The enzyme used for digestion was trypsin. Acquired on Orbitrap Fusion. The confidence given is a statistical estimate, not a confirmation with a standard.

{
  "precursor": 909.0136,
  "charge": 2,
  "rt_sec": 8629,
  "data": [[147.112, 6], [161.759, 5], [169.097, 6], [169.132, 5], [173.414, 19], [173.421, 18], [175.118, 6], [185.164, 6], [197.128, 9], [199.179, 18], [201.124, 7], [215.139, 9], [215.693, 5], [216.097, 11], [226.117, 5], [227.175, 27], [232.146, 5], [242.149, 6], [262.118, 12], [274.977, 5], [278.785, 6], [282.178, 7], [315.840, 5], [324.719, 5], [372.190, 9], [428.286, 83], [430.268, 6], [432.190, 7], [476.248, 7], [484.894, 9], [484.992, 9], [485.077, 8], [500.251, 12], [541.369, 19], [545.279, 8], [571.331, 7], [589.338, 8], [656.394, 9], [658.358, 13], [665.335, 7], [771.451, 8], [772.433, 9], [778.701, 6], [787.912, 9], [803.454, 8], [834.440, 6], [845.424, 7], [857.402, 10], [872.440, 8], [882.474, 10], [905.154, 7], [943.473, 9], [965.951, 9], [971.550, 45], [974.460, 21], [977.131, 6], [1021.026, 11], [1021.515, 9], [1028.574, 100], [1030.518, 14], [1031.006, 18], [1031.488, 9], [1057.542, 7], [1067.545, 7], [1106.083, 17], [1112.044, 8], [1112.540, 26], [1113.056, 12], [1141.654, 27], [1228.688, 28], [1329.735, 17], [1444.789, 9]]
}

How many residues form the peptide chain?
Peptide length = 17 residues.

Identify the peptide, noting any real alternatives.
ILFNTSIGPAFDIPALK
Match probability: 99%

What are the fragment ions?
147.11 -> y1; 428.29 -> y4; 541.37 -> y5; 656.39 -> y6; 971.55 -> y9; 1028.57 -> y10; 1141.65 -> y11; 571.33 -> y11^2; 1228.69 -> y12; 1329.74 -> y13; 227.18 -> b2; 589.34 -> b5; 658.36 -> b6-H2O; 199.18 -> a2; 169.10 -> internal PA; 201.12 -> internal SI; 216.10 -> internal NT; 226.12 -> internal GPA; 262.12 -> internal FN; 282.18 -> internal IPA; 476.25 -> internal LFNT

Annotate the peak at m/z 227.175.
The ion b2 accounts for m/z 227.175: the first 2 residues (IL), charge 1+.